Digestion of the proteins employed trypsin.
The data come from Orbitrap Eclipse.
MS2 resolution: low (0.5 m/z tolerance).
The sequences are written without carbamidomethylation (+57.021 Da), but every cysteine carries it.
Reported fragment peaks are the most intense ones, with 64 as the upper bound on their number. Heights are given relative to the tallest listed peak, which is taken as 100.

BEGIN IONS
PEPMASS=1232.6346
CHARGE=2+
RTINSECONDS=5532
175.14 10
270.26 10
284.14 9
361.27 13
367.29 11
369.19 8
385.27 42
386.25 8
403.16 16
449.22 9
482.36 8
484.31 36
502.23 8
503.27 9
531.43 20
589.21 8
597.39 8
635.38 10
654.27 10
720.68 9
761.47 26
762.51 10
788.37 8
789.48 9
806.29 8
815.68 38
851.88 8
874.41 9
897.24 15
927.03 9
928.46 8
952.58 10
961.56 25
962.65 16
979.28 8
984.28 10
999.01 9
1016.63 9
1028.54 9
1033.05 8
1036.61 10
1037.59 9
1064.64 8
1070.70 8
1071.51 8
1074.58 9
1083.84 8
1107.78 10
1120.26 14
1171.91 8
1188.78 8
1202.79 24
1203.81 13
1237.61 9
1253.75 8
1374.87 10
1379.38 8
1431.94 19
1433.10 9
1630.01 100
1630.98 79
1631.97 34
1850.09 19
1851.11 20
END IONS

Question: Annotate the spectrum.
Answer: 361.27 is y3 | 531.43 is y5 | 761.47 is y7 | 961.56 is y9 | 1074.58 is y10 | 1202.79 is y11 | 1374.87 is y13 | 1431.94 is y14 | 1630.01 is y16 | 815.68 is y16(2+) | 897.24 is y17(2+) | 1850.09 is y18 | 403.16 is b4 | 502.23 is b5 | 284.14 is b3-18 | 385.27 is b4-18 | 484.31 is b5-18 | 597.39 is b6-18 | 654.27 is b7-18 | 175.14 is y1 or a2 | 386.25 is b4-18 M+1 | 762.51 is y7 M+1 | 962.65 is y9 M+1 | 1203.81 is y11 M+1 | 1433.10 is y14 M+1 | 1630.98 is y16 M+1 | 1851.11 is y18 M+1

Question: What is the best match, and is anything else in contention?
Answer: DSVTVLGYPTGGDQLSITEGIVSR
Estimated probability: 99%

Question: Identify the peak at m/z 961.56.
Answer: m/z 961.56: y9, the last 9 residues (SITEGIVSR), charge 1+.

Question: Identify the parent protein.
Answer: Trypsin domain-containing protein (TGME49_262920, S8F4S0), residues 268 to 291.

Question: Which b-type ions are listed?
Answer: b4 and b5.

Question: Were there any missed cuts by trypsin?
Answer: It has none.